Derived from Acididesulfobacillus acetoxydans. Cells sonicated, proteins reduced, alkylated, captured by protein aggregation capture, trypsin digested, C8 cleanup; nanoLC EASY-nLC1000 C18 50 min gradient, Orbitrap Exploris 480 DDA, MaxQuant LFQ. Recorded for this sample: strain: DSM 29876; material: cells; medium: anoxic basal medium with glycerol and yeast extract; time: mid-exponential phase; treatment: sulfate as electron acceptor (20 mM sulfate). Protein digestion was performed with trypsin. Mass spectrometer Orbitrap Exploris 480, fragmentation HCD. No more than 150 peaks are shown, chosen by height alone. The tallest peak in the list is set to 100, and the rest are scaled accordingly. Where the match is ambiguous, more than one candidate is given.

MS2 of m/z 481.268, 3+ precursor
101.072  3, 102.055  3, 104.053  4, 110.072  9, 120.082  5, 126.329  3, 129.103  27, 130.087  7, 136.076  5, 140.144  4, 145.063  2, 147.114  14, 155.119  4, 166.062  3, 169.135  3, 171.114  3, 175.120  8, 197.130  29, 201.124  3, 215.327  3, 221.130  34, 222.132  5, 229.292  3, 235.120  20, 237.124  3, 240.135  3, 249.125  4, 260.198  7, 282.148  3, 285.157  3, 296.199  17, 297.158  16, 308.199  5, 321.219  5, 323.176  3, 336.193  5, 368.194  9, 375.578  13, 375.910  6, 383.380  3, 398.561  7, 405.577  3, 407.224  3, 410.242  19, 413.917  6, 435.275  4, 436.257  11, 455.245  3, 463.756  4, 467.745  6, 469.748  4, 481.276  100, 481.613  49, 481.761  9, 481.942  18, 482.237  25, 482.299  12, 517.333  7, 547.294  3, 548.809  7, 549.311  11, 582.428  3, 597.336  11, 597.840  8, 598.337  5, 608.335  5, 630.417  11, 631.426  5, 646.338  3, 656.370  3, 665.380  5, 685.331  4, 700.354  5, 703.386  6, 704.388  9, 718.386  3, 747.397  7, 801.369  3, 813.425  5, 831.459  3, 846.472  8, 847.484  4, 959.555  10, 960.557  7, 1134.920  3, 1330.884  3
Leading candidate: TFPHLVTDRDLK (0.99)
Molecular formula: C65H104N18O19
Calculated monoisotopic mass: 1440.7725 Da
Share of listed intensity explained: 24%
Backbone bonds with an ion: 7 of 11
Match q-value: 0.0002
From protein: 2-iminoacetate synthase (DEACI_0836, A0A8S0WLT5)
Species: Acididesulfobacillus acetoxydans
Order not fixed by the main ion series: T1-F2, T7-D10
Peak identities: 110.072 is imm H | 120.082 is imm F | 129.103 is y1-H2O+ | 130.087 is y1-NH3+ | 147.114 is y1+ | 221.130 is a2+ | 222.132 is a2+ M+1 | 249.125 is b2+ | 260.198 is y2+ | 398.561 is y10+++ | 548.809 is y9++ | 597.336 is y10++ | 597.840 is y10++ M+1 | 598.337 is y10++ M+2 | 747.397 is y6+ | 846.472 is y7+ | 959.555 is y8+ | 960.557 is y8+ M+1
Probably co-isolated: IDRENGKISLGLK [z=3] - 517.333 is y5+ | 630.417 is y6+ | 685.331 is b6+ | 813.425 is b7+